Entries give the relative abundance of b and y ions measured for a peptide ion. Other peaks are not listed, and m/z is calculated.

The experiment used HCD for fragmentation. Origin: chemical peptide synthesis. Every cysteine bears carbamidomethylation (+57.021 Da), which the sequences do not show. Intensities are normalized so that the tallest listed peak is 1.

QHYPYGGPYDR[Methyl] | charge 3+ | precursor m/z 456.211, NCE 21
189.13 ... 0.04 (y1)
263.62 ... 0.01 (b4²⁺)
266.12 ... 0.05 (b2)
282.64 ... 1.00 (y4²⁺)
304.16 ... 0.06 (y2)
311.15 ... 0.43 (y5²⁺)
339.66 ... 0.12 (y6²⁺)
345.16 ... 0.02 (b5²⁺)
373.67 ... 0.09 (b6²⁺)
402.18 ... 0.12 (b7²⁺)
429.19 ... 0.20 (b3)
467.22 ... 0.27 (y3)
469.72 ... 0.02 (y8²⁺)
526.24 ... 0.10 (b4)
551.25 ... 0.03 (y9²⁺)
564.28 ... 0.53 (y4)
621.30 ... 0.17 (y5)
678.32 ... 0.58 (y6)
689.30 ... 0.07 (b5)
746.33 ... 0.13 (b6)
803.35 ... 0.22 (b7)
841.38 ... 0.03 (y7)

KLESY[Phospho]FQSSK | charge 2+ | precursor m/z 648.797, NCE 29
147.11 ... 0.29 (y1)
234.14 ... 0.25 (y2)
242.19 ... 0.27 (b2)
321.18 ... 0.33 (y3)
371.23 ... 0.20 (b3)
449.24 ... 0.11 (y4)
528.21 ... 0.03 (y8²⁺)
575.74 ... 0.03 (b9²⁺)
584.75 ... 0.04 (y9²⁺)
596.30 ... 0.16 (y5)
701.29 ... 0.10 (b5)
839.33 ... 0.11 (y6)
848.36 ... 0.13 (b6)
926.37 ... 0.62 (y7)
976.42 ... 0.19 (b7)
1055.41 ... 0.67 (y8)
1063.45 ... 0.14 (b8)
1150.48 ... 0.22 (b9)
1168.49 ... 1.00 (y9)

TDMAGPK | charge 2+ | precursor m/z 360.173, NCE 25
147.11 ... 0.07 (y1)
217.08 ... 0.32 (b2)
244.17 ... 0.13 (y2)
252.14 ... 0.02 (y5²⁺)
301.19 ... 0.28 (y3)
348.12 ... 0.03 (b3)
372.22 ... 0.34 (y4)
503.26 ... 1.00 (y5)
618.29 ... 0.83 (y6)

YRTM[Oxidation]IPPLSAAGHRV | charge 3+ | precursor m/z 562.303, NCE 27
206.13 ... 0.02 (y3²⁺)
234.64 ... 0.05 (y4²⁺)
270.16 ... 0.12 (y5²⁺)
274.19 ... 0.02 (y2)
284.63 ... 0.06 (b4²⁺)
305.67 ... 0.11 (y6²⁺)
320.17 ... 0.01 (b2)
341.17 ... 0.13 (b5²⁺)
349.19 ... 0.29 (y7²⁺)
389.70 ... 1.00 (b6²⁺)
411.25 ... 0.08 (y3)
438.23 ... 0.53 (b7²⁺)
454.26 ... 0.05 (y9²⁺)
468.27 ... 0.46 (y4)
494.77 ... 0.28 (b8²⁺)
502.79 ... 0.85 (y10²⁺)
538.28 ... 0.18 (b9²⁺)
539.30 ... 0.50 (y5)
568.25 ... 0.16 (b4)
573.80 ... 0.08 (b10²⁺)
609.32 ... 0.05 (b11²⁺)
610.34 ... 0.33 (y6)
681.34 ... 0.92 (b5)
697.37 ... 0.80 (y7)
778.39 ... 0.02 (b6)
810.46 ... 0.14 (y8)
907.51 ... 0.27 (y9)
988.53 ... 0.12 (b8)
1004.56 ... 0.06 (y10)
1075.56 ... 0.03 (b9)
1146.60 ... 0.02 (b10)

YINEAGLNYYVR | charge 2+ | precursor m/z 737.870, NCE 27
175.12 ... 0.14 (y1)
274.19 ... 0.09 (y2)
277.15 ... 0.45 (b2)
391.20 ... 0.30 (b3)
437.25 ... 0.15 (y3)
520.24 ... 0.16 (b4)
591.28 ... 0.10 (b5)
599.80 ... 0.07 (y10²⁺)
600.31 ... 0.17 (y4)
648.30 ... 0.03 (b6)
656.34 ... 0.02 (y11²⁺)
714.36 ... 0.31 (y5)
761.38 ... 0.02 (b7)
827.44 ... 0.15 (y6)
884.46 ... 1.00 (y7)
955.50 ... 0.72 (y8)
1084.54 ... 0.26 (y9)
1198.59 ... 0.81 (y10)
1311.67 ... 0.02 (y11)

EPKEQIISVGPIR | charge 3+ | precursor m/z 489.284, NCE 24
175.12 ... 0.02 (y1)
193.13 ... 0.02 (y3²⁺)
221.64 ... 0.02 (y4²⁺)
271.18 ... 0.03 (y5²⁺)
314.69 ... 0.02 (y6²⁺)
363.20 ... 0.02 (b6²⁺)
371.23 ... 0.03 (y7²⁺)
385.26 ... 0.12 (y3)
419.74 ... 0.01 (b7²⁺)
442.28 ... 0.54 (y4)
541.35 ... 0.21 (y5)
612.30 ... 0.04 (b5)
628.38 ... 1.00 (y6)
725.38 ... 0.15 (b6)
741.46 ... 0.15 (y7)
838.47 ... 0.01 (b7)
925.50 ... 0.01 (b8)

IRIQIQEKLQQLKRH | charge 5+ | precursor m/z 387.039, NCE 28
135.60 ... 0.06 (b2²⁺)
156.08 ... 0.46 (y1)
220.64 ... 0.04 (y3²⁺)
256.17 ... 0.17 (b4²⁺)
270.19 ... 1.00 (b2)
277.18 ... 0.06 (y4²⁺)
312.18 ... 0.12 (y2)
341.21 ... 0.04 (y5²⁺)
350.89 ... 0.06 (y8³⁺)
383.28 ... 0.31 (b3)
393.90 ... 0.08 (y9³⁺)
405.24 ... 0.15 (y6²⁺)
436.59 ... 0.17 (y10³⁺)
440.27 ... 0.35 (y3)
461.78 ... 0.52 (y7²⁺)
474.28 ... 0.33 (y11³⁺)
511.34 ... 0.69 (b4)
516.97 ... 0.02 (y12³⁺)
525.83 ... 0.40 (y8²⁺)
553.36 ... 0.21 (y4)
590.35 ... 0.62 (y9²⁺)
624.42 ... 0.08 (b5)
654.38 ... 0.25 (y10²⁺)
681.42 ... 0.15 (y5)
710.92 ... 0.08 (y11²⁺)
809.47 ... 0.06 (y6)
922.56 ... 0.04 (y7)

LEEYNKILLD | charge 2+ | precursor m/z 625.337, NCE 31
134.04 ... 0.11 (y1)
243.13 ... 1.00 (b2)
247.13 ... 0.54 (y2)
360.21 ... 0.04 (y3)
372.18 ... 0.27 (b3)
389.19 ... 0.05 (b6²⁺)
445.73 ... 0.07 (b7²⁺)
473.30 ... 0.02 (y4)
502.28 ... 0.05 (b8²⁺)
535.24 ... 0.19 (b4)
601.39 ... 0.11 (y5)
649.28 ... 0.08 (b5)
715.43 ... 0.19 (y6)
777.38 ... 0.35 (b6)
878.50 ... 0.20 (y7)
890.46 ... 0.82 (b7)
1003.55 ... 0.65 (b8)
1007.54 ... 0.32 (y8)
1116.63 ... 0.02 (b9)
1136.58 ... 0.10 (y9)

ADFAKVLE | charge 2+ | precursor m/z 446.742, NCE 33
148.06 ... 0.96 (y1)
187.07 ... 0.66 (b2)
261.14 ... 0.33 (y2)
334.14 ... 0.40 (b3)
353.71 ... 0.07 (y6²⁺)
360.21 ... 0.09 (y3)
405.18 ... 0.23 (b4)
488.31 ... 0.51 (y4)
533.27 ... 0.08 (b5)
559.34 ... 1.00 (y5)
632.34 ... 0.38 (b6)
706.41 ... 0.27 (y6)
745.42 ... 0.08 (b7)
821.44 ... 0.07 (y7)

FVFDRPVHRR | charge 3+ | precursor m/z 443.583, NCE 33
175.12 ... 0.91 (y1)
247.14 ... 0.14 (b2)
332.70 ... 0.10 (y5²⁺)
410.75 ... 0.30 (y6²⁺)
468.28 ... 0.13 (y3)
541.80 ... 1.00 (y8²⁺)
591.34 ... 0.39 (y9²⁺)
664.40 ... 0.11 (y5)